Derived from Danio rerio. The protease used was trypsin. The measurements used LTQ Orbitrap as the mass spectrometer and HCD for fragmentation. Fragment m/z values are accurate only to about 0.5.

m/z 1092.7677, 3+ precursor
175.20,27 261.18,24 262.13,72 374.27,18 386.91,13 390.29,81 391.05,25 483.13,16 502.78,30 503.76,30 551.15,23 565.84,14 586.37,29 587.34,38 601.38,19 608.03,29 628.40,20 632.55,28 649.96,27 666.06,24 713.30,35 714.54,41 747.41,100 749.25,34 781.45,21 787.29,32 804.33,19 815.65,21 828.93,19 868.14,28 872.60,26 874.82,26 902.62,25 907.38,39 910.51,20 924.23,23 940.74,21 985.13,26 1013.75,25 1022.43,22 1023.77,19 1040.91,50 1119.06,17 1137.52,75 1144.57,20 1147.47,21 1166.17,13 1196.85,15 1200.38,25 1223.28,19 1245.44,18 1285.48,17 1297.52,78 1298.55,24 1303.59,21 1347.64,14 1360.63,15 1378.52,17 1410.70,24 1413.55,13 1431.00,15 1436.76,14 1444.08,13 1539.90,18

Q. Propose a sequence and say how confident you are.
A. MELFEGC[+57.0215]NYTGQC[+57.0215]M[+15.9949]ELC[+57.0215]DDC[+57.0215]PFLQSR
How sure: very strong, 99%

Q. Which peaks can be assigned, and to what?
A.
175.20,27[y1] 261.18,24[b2 or b4 2+] 262.13,72[y2] 374.27,18[b3 or y6 2+] 386.91,13[?] 390.29,81[y3] 391.05,25[?] 483.13,16[?] 502.78,30[?] 503.76,30[?] 551.15,23[?] 565.84,14[?] 586.37,29[?] 587.34,38[?] 601.38,19[?] 608.03,29[?] 628.40,20[?] 632.55,28[?] 649.96,27[?] 666.06,24[?] 713.30,35[?] 714.54,41[?] 747.41,100[y6] 749.25,34[?] 781.45,21[?] 787.29,32[?] 804.33,19[?] 815.65,21[?] 828.93,19[?] 868.14,28[?] 872.60,26[?] 874.82,26[?] 902.62,25[?] 907.38,39[y7] 910.51,20[?] 924.23,23[y14 2+] 940.74,21[?] 985.13,26[?] 1013.75,25[?] 1022.43,22[y8] 1023.77,19[?] 1040.91,50[?] 1119.06,17[b18-H2O 2+] 1137.52,75[y9] 1144.57,20[b9] 1147.47,21[?] 1166.17,13[?] 1196.85,15[?] 1200.38,25[?] 1223.28,19[?] 1245.44,18[b10] 1285.48,17[y20 2+ or b11-NH3] 1297.52,78[y10] 1298.55,24[y10 iso1] 1303.59,21[?] 1347.64,14[?] 1360.63,15[?] 1378.52,17[y22 2+ or b22-H2O 2+] 1410.70,24[y11] 1413.55,13[b12-NH3] 1431.00,15[?] 1436.76,14[?] 1444.08,13[b23 2+] 1539.90,18[?]